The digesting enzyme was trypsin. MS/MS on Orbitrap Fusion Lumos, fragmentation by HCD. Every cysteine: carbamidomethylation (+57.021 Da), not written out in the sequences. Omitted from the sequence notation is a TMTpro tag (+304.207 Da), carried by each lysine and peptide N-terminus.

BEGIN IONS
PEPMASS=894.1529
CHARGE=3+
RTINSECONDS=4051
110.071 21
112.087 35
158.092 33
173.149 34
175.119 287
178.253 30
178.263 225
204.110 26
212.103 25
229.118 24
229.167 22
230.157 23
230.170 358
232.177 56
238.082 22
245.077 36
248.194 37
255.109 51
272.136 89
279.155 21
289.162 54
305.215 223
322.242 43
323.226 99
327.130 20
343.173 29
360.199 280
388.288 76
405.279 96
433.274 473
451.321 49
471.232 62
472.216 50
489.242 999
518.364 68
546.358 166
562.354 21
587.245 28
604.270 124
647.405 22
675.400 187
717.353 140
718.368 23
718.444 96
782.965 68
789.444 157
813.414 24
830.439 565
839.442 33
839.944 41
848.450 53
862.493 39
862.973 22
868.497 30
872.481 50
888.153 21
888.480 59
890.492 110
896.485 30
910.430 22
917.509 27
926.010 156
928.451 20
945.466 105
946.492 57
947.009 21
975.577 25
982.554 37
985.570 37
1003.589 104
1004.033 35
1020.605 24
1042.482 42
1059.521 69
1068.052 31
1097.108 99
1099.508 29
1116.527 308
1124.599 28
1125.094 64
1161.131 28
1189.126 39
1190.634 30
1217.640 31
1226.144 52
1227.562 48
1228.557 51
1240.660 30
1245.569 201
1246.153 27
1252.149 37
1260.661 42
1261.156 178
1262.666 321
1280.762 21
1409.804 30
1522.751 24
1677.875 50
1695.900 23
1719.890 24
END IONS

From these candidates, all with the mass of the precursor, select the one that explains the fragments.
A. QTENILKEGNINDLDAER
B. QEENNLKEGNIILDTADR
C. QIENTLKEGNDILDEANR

C, peptide QIENTLKEGNDILDEANR. b and y ions with a match: 15 for A, 3 for B and 25 for C.

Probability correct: 99%
Peaks accounted for:
489.242  y4
830.439  y7
433.274  b1
1116.527  y10
175.119  y1
360.199  y3
305.215  cleaved tag
1245.569  y11
675.400  b3
546.358  b2
789.444  b4
926.010  b11++
717.353  y6
604.270  y5
890.492  b5
945.466  y8
405.279  a1
718.444  b7++
272.136  y2-NH3
518.364  a2
782.965  b8++
1125.094  y17++ iso1
471.232  y4-H2O
888.480  precursor-NH3+++
289.162  y2
1228.557  y11-NH3
872.481  b5-H2O
472.216  y4-NH3
1677.875  y12
1227.562  y11-H2O
1042.482  y9-NH3
839.944  y12++ iso1
862.493  a5
985.570  b6-H2O
982.554  b12++
245.077  internal-DE
112.087  immonium R-NH3
839.442  y12++
158.092  y1-NH3
1068.052  y16++
868.497  b10++
1099.508  y10-NH3
343.173  y3-NH3
1161.131  b15++
587.245  y5-NH3
1124.599  y17++
813.414  y7-NH3
229.118  internal-DI
647.405  a3
888.153  precursor-H2O+++
562.354  internal-KE